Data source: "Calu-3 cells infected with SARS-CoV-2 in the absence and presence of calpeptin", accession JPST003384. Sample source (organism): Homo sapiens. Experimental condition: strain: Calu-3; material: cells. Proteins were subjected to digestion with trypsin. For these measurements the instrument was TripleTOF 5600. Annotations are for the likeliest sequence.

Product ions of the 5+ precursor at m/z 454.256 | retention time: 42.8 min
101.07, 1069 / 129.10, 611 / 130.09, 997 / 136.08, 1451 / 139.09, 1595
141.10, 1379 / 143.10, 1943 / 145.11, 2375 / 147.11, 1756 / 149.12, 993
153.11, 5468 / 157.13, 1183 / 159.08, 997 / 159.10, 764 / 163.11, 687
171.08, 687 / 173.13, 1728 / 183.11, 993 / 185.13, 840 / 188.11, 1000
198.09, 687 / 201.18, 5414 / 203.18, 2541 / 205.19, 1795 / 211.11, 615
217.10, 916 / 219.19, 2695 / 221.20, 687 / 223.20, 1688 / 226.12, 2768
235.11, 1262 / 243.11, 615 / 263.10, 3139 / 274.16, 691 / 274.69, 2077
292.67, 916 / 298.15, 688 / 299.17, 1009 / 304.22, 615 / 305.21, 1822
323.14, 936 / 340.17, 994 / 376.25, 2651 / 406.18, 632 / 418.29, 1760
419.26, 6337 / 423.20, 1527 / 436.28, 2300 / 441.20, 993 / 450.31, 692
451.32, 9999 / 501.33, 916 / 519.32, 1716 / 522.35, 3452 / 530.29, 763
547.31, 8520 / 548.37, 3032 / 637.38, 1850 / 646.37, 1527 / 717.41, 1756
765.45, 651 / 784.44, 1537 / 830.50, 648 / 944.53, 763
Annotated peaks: y1+ +K(itraq8) = 451.32, y2+ +A = 522.35, y3+ +D = 637.38, y4+ +F = 784.44, b1+ +(itraq8)-N = 419.26, b2+ +Q = 547.31, b3+ +V = 646.37, b4+ +A = 717.41, b5+ +L = 830.50, b6+ +N = 944.53, a2+ = 519.32, internal-PQNT = 441.20, immonium Q = 101.07
Candidate sequences: {"(itraq8)-NQVALNPQNTVFDAK(itraq8)": "high"}
Modified residues: an iTRAQ 8-plex tag on the N-terminus and an iTRAQ 8-plex tag on K15
Share of listed intensity explained: 34%
Backbone bonds with an ion: 10 of 14
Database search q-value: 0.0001
Organism: Homo sapiens
Precursor neutral mass: 2266.244 Da